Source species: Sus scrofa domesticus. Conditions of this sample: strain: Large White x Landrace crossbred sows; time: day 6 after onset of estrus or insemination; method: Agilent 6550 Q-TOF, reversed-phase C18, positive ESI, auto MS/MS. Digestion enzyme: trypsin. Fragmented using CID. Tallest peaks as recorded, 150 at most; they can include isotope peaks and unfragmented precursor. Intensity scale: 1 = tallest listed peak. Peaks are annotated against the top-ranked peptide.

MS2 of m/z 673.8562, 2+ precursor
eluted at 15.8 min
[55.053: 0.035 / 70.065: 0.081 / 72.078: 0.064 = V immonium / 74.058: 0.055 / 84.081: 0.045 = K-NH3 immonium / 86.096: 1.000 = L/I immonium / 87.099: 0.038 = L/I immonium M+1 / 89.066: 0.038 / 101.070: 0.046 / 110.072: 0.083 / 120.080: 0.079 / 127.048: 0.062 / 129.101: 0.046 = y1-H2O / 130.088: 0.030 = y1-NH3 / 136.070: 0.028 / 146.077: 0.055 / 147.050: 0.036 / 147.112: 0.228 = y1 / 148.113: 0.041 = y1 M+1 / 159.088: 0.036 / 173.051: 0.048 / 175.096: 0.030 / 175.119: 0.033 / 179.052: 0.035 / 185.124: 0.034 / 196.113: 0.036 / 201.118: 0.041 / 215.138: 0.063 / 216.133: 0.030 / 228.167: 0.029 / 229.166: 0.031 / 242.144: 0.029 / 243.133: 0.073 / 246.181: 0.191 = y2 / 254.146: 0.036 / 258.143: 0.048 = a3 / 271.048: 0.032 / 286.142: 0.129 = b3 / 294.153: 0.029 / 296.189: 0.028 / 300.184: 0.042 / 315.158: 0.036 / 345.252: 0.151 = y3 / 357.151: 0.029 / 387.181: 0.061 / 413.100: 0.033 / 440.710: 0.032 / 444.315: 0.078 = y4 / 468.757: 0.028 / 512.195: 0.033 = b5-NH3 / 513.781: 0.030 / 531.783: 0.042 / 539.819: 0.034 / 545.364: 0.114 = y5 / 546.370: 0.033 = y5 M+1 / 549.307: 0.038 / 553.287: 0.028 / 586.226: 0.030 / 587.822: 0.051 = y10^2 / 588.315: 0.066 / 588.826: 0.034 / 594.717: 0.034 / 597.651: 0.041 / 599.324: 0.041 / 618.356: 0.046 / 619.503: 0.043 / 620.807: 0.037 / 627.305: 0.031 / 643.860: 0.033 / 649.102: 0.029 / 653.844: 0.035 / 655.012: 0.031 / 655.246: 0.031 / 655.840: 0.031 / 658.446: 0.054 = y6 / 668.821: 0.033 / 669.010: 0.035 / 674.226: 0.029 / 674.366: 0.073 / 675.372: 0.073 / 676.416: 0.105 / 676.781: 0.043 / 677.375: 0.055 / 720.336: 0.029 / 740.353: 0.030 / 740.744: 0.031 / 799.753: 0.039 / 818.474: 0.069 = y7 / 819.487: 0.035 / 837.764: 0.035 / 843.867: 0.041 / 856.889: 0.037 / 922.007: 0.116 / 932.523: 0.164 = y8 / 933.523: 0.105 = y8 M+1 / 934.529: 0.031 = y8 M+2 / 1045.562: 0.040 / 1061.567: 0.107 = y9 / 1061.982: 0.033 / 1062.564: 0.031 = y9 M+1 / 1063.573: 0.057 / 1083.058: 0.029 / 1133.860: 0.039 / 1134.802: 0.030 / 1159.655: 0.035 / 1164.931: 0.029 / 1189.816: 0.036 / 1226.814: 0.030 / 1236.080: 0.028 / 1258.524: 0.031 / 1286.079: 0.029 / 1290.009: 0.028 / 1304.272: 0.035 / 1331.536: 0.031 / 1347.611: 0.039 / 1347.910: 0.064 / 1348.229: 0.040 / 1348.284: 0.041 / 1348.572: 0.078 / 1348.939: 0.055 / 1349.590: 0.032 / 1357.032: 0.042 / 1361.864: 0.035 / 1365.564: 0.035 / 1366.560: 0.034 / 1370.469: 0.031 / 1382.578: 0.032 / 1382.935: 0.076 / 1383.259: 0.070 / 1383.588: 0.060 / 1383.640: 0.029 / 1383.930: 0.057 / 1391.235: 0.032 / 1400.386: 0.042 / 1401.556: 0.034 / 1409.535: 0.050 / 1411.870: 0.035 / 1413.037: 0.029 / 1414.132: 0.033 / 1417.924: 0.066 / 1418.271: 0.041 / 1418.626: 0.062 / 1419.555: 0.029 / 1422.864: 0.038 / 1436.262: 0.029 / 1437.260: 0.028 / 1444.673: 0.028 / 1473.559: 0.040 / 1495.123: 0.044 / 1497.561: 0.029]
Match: GDIENC(cam)LTVVVK
Match probability: 99%
Also possible: nothing close
PTMs: carbamidomethylation on C6; Theoretical neutral mass: 1345.6912 Da; Precursor mass error: +5.0 ppm; Explained intensity: 36%; Cleavages seen: 10 of 11; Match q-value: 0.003; Neutral mass: 1345.698 Da; Order not fixed by the main ion series: G1-D2